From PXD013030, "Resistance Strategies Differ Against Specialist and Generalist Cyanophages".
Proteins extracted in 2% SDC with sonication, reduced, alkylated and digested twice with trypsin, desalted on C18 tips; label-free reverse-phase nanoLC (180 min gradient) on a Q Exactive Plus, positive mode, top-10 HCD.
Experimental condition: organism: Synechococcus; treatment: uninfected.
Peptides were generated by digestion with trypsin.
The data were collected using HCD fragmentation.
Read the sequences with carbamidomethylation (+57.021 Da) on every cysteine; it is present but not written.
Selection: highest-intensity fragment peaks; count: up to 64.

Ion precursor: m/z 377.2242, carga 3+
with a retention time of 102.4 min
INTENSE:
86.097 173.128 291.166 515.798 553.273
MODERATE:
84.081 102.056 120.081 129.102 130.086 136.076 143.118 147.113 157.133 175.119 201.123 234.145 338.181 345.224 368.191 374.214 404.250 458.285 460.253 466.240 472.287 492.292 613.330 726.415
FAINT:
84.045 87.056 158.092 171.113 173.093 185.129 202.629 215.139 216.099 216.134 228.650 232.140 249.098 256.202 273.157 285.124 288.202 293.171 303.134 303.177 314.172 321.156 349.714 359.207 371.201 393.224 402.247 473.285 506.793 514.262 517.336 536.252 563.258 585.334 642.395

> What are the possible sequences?
VDRLELLGSK - confident

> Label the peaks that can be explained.
- y1 +K, 147.11
- y2 +S, 234.15
- y3 +G, 291.17
- y4 +L, 404.25
- y4(2+), 202.63
- y5 +L, 517.34
- y8(2+) +RLE, 458.29
- y9(2+) +D, 515.80
- b3 +VDR, 371.20
- b5 +LE, 613.33
- b6 +L, 726.42
- y1-H2O, 129.10
- y1-NH3, 130.09
- y2-H2O, 216.13
- y3-H2O, 273.16
- y9-H2O(2+), 506.79
- a5, 585.33
- int. DRLE, 514.26
- imm(E-H2O), 84.05
- imm(K-NH3), 84.08
- imm(L/I), 86.10
- imm(E), 102.06

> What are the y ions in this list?
y1, y2, y3, y4, y5, y8 and y9.